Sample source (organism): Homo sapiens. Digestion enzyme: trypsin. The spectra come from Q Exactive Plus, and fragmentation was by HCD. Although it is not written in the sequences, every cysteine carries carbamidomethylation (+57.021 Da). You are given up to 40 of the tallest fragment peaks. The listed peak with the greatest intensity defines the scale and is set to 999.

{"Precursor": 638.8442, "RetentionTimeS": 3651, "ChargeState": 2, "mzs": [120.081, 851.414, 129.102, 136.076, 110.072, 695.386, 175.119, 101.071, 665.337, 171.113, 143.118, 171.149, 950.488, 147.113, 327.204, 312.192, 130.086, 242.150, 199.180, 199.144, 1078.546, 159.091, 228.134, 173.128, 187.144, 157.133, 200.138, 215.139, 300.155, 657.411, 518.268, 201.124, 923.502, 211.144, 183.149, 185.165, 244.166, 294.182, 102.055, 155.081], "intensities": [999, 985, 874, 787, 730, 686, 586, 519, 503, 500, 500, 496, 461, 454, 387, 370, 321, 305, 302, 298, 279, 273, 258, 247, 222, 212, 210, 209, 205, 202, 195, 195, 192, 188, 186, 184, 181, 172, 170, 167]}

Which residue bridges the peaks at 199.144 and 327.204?
The two peaks differ by 128.060; this matches glutamine (Q), residue mass 128.059.

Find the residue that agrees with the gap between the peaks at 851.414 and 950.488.
The peaks are 99.074 apart, matching valine (V) with residue mass 99.068.

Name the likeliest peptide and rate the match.
#1 VVQVWFQNTR - very strong, 99%

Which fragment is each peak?
imm. Q = 101.07 | imm. F = 120.08 | imm. W = 159.09 | a2 = 171.15 | y1 = 175.12 | b2 = 199.14 | b3 = 327.20 | y4 = 518.27 | y5 = 665.34 | y6 = 851.41 | y7 = 950.49 | y8 = 1078.55

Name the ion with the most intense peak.
Peak m/z 120.081 -> imm. F: the immonium ion of phenylalanine.

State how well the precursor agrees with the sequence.
m/z (calc) = 638.8435; error = +1.1 ppm.

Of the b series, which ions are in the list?
b2 and b3.